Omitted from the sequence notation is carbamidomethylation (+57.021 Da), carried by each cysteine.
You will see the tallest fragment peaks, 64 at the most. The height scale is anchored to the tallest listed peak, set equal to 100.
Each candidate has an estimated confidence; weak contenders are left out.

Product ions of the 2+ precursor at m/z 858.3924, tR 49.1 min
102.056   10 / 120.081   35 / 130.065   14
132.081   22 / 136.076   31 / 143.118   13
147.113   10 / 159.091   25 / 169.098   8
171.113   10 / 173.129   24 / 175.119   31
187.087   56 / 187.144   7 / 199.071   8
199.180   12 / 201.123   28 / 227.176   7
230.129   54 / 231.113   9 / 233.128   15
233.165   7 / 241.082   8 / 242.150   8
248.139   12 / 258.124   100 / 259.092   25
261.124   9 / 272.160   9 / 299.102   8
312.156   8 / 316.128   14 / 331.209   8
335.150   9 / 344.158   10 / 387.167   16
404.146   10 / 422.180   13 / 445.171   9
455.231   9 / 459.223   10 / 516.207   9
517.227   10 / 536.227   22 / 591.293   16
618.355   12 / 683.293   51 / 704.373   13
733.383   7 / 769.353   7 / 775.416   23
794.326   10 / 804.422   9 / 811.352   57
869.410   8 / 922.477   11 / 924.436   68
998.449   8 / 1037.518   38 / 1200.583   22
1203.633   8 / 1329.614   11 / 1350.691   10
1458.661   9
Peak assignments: 175.119 (y1 +R), 335.150 (y2 +C), 422.180 (y3 +S), 536.227 (y4 +N), 683.293 (y5 +F), 811.352 (y6 +Q), 924.436 (y7 +L), 1037.518 (y8 +L), 1200.583 (y9 +Y), 1329.614 (y10 +E), 1458.661 (y11 +E), 258.124 (b2 +AW), 387.167 (b3 +E), 516.207 (b4 +E), 794.326 (y6-NH3), 230.129 (a2), 199.180 (internal LL-CO), 227.176 (internal LL), 241.082 (internal EE-H2O), 242.150 (internal LQ), 259.092 (internal EE), 316.128 (internal WE), 445.171 (internal WEE), 102.056 (immonium E), 120.081 (immonium F), 136.076 (immonium Y), 159.091 (immonium W)
Assignment: AWEEYLLQFNSCR [0.99]
PTMs: only the fixed ones
Formula: C77H110N20O23S
Calculated mass: 1714.7773 Da
Bond coverage: 11 of 12
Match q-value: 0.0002
Source protein: Complement component C8 alpha chain (c8a, A0A1S3LZ65)
Taxon: Salmo salar
Order not fixed by the main ion series: A1-W2

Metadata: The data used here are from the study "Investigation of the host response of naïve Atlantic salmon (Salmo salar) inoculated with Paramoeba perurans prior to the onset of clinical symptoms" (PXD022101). The material is from Salmo salar. Recorded for this sample: material: blood serum. Enzymatic digestion was performed using trypsin. Which instrument and fragmentation? Q Exactive and HCD.